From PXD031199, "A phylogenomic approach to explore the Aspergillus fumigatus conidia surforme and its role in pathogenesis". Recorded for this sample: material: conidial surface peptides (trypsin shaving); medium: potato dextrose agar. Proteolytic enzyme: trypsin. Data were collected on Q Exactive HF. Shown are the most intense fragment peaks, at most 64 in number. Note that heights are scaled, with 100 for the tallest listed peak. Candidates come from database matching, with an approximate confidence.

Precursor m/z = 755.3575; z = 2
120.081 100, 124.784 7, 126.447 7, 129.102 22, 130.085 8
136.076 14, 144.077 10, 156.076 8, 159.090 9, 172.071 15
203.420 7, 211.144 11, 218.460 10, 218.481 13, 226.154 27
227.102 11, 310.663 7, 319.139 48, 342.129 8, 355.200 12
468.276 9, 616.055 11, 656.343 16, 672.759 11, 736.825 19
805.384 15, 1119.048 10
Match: NGFVESAPKELGMM
Assignment confidence: uncertain, 60%
Neutral mass: 1508.700 Da
Annotated peaks: imm. F at 120.081, b3 at 319.139, internal-PK at 226.154, internal-PKELGM at 656.343, y7 at 805.384, b2 at 172.071, internal-PKE at 355.200, a2 at 144.077